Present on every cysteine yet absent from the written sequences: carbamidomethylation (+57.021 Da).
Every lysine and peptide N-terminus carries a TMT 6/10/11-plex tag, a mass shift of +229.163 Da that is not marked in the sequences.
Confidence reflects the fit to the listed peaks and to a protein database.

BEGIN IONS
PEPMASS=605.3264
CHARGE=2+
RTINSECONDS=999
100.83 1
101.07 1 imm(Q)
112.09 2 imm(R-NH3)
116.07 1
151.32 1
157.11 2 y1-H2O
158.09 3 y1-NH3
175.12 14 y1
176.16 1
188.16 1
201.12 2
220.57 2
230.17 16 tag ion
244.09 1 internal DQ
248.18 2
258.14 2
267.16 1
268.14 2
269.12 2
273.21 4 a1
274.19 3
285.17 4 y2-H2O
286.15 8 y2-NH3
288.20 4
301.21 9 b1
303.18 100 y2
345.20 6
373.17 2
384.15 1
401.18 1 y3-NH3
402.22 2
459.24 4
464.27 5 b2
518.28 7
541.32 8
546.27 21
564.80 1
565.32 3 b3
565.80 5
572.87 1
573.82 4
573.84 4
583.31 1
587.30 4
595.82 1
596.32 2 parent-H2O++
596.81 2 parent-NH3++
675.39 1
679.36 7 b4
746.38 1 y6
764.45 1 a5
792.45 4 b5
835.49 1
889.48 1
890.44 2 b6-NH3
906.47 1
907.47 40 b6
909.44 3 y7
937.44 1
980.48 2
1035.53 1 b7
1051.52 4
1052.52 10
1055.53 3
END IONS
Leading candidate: AYTNLDQR
Confidence: confident
Molecular formula: C49[13C]4H85N14[15N]O17 | Monoisotopic mass: 1208.6352 Da | Precursor error: +2.5 ppm | Intensity explained: 65% | Cleavages seen: 7 of 7 | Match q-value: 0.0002 | Source protein: ADP,ATP carrier protein (DQK91_13995, A0A6P1ZFX5) | Residues: 268-275 | Taxon: Oceanidesulfovibrio marinus | Neutral mass: 1208.638 Da

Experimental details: Species sampled: Oceanidesulfovibrio marinus. Cells lysed by sonication in 8 M urea; reduced, alkylated, trypsin digested; TMT labelled, pooled; high-pH reverse-phase fractionation; nanoLC-MS/MS on Q Exactive Plus, NSI positive mode, data-dependent acquisition. The sample: run type: fraction series; strain: CS1; material: cells. The digest was prepared with trypsin. Fragmentation: HCD; instrument: Q Exactive Plus.